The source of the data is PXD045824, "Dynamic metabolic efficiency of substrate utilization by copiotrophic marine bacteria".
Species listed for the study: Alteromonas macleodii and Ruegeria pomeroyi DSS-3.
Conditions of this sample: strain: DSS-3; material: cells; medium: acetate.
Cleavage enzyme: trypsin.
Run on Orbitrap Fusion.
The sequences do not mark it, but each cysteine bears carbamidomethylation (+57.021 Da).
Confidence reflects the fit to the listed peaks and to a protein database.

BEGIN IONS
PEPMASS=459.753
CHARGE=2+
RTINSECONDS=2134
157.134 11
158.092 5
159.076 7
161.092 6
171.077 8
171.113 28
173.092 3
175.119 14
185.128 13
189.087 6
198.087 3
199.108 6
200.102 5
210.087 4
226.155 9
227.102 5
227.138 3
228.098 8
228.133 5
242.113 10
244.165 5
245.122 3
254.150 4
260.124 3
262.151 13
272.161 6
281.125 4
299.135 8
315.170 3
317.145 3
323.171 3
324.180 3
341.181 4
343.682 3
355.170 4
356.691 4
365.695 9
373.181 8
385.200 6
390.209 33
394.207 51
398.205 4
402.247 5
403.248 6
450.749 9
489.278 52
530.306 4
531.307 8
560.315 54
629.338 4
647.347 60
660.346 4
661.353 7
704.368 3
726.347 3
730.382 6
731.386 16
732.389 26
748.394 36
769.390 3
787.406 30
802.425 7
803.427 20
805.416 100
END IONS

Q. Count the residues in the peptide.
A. Length: 9 residues.

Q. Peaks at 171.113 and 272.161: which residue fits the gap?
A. The two peaks differ by 101.048; this matches threonine (T), residue mass 101.048.

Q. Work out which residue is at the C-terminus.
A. Arginine, written R.

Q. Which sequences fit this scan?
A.
  IGTSAVQSR | 0.99

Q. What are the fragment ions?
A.
805.416	y8
647.347	y6
560.315	y5
489.278	y4
394.207	y8-H2O 2+
748.394	y7
390.209	y3
787.406	y8-H2O
171.113	b2
175.119	y1
262.151	y2
242.113	internal TSA-H2O
365.695	y7-H2O 2+
450.749	precursor-H2O 2+
171.077	internal TS-H2O
373.181	y3-NH3
159.076	internal GT
272.161	b3
730.382	y7-H2O
161.092	internal TS-CO
189.087	internal TS
244.165	a3
158.092	y1-NH3
228.133	internal VQ
341.181	b4-H2O
254.150	b3-H2O
629.338	y6-H2O
315.170	y6-H2O 2+
317.145	internal GTSA
324.180	y6 2+
260.124	internal TSA
245.122	y2-NH3

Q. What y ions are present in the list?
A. y1, y2, y3, y4, y5, y6, y7 and y8.

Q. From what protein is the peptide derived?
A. Molybdenum cofactor biosynthesis protein B (SPO0291, Q5LX71, Ruegeria pomeroyi), residues 116 to 124.

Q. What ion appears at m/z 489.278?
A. The ion y4 accounts for m/z 489.278: the last 4 residues (VQSR), charge 1+.

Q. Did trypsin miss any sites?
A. There are none.